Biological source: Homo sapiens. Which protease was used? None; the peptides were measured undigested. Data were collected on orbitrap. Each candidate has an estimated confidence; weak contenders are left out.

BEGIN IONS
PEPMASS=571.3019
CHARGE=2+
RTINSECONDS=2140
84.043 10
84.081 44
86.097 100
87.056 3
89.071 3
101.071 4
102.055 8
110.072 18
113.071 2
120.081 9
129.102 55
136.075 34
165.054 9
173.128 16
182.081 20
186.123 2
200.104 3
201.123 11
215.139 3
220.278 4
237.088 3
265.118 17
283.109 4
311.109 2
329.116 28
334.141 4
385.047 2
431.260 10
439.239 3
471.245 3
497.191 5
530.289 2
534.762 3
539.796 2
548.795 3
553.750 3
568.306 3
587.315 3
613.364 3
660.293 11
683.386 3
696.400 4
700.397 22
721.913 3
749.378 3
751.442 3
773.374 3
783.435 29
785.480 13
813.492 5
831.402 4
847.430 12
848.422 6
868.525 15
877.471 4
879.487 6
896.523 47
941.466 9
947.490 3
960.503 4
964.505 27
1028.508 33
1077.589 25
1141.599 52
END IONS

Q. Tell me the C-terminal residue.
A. It is tyrosine (Y).

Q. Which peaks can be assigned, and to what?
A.
ion	m/z
imm(L/I)	86.097
prec	1141.599
b_8-CH4SO	896.523
imm(K-NH3)	84.081
imm(Y)	136.075
y_8	1028.508
y_2	329.116
y_8-CH4SO	964.505
b_6	700.397
y_1	182.081
y_2-CH4SO	265.118
a_2	173.128
b_2	201.123
imm(Q-NH3)	84.043
y_7	941.466
b_7	813.492
imm(Q)	101.071
y_6-CH4SO	749.378
y_7-CH4SO++	439.239
y_7++	471.245

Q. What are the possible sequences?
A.
1. ISKKDQIM[+15.9949]Y (strong)

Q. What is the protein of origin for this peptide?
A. Nuclear valosin-containing protein-like (NVL, O15381), residues 839 to 847.

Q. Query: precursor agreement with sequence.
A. Theory gives m/z 571.2997; the error is then +3.8 ppm.

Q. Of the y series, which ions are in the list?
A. y1, y2, y7 and y8.

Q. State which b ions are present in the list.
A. b2, b6 and b7.